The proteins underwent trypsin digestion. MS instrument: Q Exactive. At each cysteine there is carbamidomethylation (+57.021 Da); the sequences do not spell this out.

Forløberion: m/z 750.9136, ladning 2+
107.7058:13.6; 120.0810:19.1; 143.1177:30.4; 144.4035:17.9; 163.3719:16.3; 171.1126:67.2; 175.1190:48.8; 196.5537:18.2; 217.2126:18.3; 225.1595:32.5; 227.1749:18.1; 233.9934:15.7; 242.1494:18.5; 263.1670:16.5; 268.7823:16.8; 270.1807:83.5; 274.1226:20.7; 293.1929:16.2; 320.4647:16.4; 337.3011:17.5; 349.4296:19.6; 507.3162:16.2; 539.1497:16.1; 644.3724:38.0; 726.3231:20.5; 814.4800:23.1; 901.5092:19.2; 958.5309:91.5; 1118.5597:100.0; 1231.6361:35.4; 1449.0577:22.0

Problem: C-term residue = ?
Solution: Arginine, symbol R.

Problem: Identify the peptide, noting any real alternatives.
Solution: VAVICGSGLGLLADR, 0.99

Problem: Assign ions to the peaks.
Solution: 143.1177: a2, 171.1126: b2, 175.1190: y1, 227.1749: LL internal, 270.1807: b3, 274.1226: IC internal, 644.3724: y6, 814.4800: y8, 901.5092: y9, 958.5309: y10, 1118.5597: y11, 1231.6361: y12

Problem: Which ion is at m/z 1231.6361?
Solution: The peak at m/z 1231.6361 is y12: the last 12 residues (ICGSGLGLLADR), charge 1+.

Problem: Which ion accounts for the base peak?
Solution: mz=1118.5597; ion=y11; description=the last 11 residues (CGSGLGLLADR), charge 1+

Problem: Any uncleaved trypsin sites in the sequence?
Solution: None were missed.

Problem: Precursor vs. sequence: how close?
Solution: Expected m/z 750.9138; deviation -0.2 ppm.